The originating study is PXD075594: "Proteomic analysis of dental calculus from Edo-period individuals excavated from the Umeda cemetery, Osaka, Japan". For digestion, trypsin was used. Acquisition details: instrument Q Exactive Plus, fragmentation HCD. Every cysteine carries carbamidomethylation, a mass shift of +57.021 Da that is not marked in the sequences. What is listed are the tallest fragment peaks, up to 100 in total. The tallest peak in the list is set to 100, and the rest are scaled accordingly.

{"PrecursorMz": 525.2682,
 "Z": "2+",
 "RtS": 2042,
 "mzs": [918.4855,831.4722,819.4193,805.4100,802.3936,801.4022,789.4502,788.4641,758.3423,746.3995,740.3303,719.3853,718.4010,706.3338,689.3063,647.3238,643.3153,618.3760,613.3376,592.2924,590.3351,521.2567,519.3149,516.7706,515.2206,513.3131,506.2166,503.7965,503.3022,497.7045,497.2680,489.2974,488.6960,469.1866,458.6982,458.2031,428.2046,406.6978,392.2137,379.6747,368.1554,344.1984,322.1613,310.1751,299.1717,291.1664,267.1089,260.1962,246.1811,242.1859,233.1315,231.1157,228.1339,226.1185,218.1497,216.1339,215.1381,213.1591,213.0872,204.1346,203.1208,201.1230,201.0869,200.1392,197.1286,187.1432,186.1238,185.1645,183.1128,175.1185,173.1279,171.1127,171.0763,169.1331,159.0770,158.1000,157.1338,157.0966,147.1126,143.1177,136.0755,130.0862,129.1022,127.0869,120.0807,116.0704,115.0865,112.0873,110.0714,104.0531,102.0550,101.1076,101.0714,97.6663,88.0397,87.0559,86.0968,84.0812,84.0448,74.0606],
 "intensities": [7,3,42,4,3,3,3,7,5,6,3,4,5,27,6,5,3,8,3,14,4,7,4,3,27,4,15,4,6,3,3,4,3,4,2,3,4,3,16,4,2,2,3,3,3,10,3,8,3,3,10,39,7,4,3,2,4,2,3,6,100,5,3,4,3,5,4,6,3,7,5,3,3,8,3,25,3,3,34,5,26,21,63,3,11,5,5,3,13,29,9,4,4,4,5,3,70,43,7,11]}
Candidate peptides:
- MVLNAETSGK | very high
Chemical formula: C43H76N12O16S
Theoretical neutral mass: 1048.5223 Da
Explained intensity: 62%
Observed mass: 1048.522 Da
Peaks accounted for: 203.12 -> a2; 86.10 -> L/I immonium; 129.10 -> y1-18; 84.08 -> K-17 immonium; 819.42 -> y8; 231.12 -> b2; 147.11 -> y1; 104.05 -> M immonium; 706.33 -> y7; 130.09 -> y1-17; 392.21 -> y4; 592.29 -> y6; 74.06 -> T immonium; 291.17 -> y3; 102.06 -> E immonium; 521.26 -> y5; 228.13 -> int(LN); 84.04 -> E-18 immonium; 918.49 -> y9; 689.31 -> y7-17; 204.13 -> y2; 185.16 -> int(VL-28); 186.12 -> y2-18; 101.11 -> K immonium; 200.14 -> int(LN-28); 87.06 -> N immonium; 299.17 -> int(LNA); 801.40 -> y8-18; 802.39 -> y8-17; 201.09 -> int(AE); 344.20 -> b3; 213.16 -> int(VL)